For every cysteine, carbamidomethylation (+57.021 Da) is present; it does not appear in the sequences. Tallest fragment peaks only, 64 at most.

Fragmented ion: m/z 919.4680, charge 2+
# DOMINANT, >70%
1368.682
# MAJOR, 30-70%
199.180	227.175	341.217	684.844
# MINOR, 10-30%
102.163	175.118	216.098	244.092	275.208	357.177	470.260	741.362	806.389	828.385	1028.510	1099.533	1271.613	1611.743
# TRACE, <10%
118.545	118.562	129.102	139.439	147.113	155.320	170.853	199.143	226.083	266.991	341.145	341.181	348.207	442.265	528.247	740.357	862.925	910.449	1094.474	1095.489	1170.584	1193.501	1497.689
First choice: IINEPTAASLSYGMDKK - almost certain
Chemical formula: C80H132N20O27S
Theoretical neutral mass: 1836.9292 Da
Error: -4.2 ppm
Cleavages seen: 12 of 16
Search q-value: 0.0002
From protein: Uncharacterized protein (AXG93_1962s1700, A0A176WF98)
Position in protein: 232-248
Organism: Marchantia polymorpha
Measured neutral mass: 1836.921 Da
Order taken from the database: S9-L10, Y12-D15
Annotated peaks: 129.102 y1-18, 147.113 y1, 199.180 a2, 216.098 NE-28 internal, 226.083 NE-18 internal, 227.175 b2, 244.092 NE internal, 275.208 y2, 341.145 NEP internal, 341.181 PTAA internal, 341.217 b3, 357.177 INE internal, 442.265 a4, 470.260 b4, 684.844 y13^2, 740.357 y14-18^2, 741.362 y6, 806.389 y15^2, 828.385 y7, 862.925 y16^2, 910.449 p-18^2, 1028.510 y9, 1099.533 y10, 1170.584 y11, 1271.613 y12, 1368.682 y13, 1611.743 y15

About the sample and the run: The sample is from Marchantia polymorpha. Sample details: run type: fraction series; material: thallus with rhizoids; pooled conditions: Tak-1, Tak-2, Mpfer-1, Mpmri-1; extract: strong cation exchange fractionation; fraction: SCX fraction 8. Digested with trypsin. Recorded with HCD fragmentation (instrument: Q Exactive Plus).